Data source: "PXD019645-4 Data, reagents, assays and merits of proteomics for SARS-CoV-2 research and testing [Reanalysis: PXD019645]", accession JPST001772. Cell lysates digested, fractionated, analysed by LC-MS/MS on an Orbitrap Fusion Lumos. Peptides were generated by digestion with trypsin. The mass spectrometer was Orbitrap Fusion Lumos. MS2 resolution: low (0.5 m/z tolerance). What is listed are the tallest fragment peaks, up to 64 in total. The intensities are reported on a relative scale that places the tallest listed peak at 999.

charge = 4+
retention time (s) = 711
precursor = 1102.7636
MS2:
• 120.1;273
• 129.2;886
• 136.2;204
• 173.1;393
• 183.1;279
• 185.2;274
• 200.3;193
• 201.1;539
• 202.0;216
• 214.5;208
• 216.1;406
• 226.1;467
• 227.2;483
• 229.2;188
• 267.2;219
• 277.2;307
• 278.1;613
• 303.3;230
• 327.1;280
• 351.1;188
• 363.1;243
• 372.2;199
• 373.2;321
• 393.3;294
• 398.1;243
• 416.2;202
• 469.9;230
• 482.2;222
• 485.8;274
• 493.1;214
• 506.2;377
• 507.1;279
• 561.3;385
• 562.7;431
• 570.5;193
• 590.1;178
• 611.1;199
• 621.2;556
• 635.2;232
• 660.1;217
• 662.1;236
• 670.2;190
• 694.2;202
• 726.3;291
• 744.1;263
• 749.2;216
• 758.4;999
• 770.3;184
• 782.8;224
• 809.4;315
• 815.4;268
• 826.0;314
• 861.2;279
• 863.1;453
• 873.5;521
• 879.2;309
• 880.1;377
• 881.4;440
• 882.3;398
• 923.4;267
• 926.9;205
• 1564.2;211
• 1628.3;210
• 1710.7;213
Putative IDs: {"LSSQFENSVYKGDDDDEDVIILEENSTPKPAVDHDIDMK": "90%"}
Chemical formula: C188H291N47O73S; Precursor mass error: +0.7 ppm; Backbone bonds with an ion: 8 of 38; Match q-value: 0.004; Neutral mass: 4407.025 Da; Residues whose order the peaks leave open: L1-S2, S3-Q4, F5-V32, M38-K39
Matched peaks: 120.1 [F immonium], 129.2 [y_1-H2O], 136.2 [Y immonium], 173.1 [a_2], 183.1 [b_2-H2O], 201.1 [b_2], 278.1 [y_2], 393.3 [y_3], 416.2 [b_4], 506.2 [y_4], 621.2 [y_5], 758.4 [y_6], 873.5 [y_7]